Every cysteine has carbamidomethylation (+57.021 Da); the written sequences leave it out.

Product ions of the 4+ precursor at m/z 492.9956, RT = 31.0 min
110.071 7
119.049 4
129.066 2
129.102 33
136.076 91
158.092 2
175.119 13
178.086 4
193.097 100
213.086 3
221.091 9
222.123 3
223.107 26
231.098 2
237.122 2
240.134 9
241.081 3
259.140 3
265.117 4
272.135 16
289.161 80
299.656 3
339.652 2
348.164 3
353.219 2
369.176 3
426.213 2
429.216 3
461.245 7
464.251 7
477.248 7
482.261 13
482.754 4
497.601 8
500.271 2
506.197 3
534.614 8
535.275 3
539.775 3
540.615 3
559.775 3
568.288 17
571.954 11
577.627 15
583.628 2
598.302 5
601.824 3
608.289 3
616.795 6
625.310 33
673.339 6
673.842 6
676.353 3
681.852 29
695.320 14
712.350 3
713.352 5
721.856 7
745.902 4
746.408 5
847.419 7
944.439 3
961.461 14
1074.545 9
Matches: {"GYEEKLNGNLRPHGDNR": 0.99}
Monoisotopic mass: 1967.9562 Da
Precursor error: -1.5 ppm
Share of listed intensity explained: 66%
Backbone bonds with an ion: 12 of 16
Source protein: Transcriptional repressor p66-beta (GATAD2B, Q8WXI9)
Residues: 74-90
Organism: Homo sapiens
Residues the ladder does not order: G1-Y2, P12-D15
Fragment assignments: y1 175.119 | y2 289.161 | y6 695.320 | y6++ 348.164 | y7++ 426.213 | y8++ 482.754 | y9++ 539.775 | y10++ 568.288 | y11++ 625.310 | y12++ 681.852 | y13++ 745.902 | y13+++ 497.601 | y14+++ 540.615 | y15+++ 583.628 | b2 221.091 | b10++ 559.775 | y1-NH3 158.092 | y2-NH3 272.135 | y6-NH3++ 339.652 | y11-NH3++ 616.795 | y12-NH3++ 673.339 | a2 193.097 | internal EEKL 500.271 | imm H 110.071 | imm Y 136.076 | y12-NH3++ isotope 673.842 | y13++ isotope 746.408

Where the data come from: The sample was obtained from Homo sapiens. Proteolysis was carried out with trypsin. Method used for fragmentation: HCD.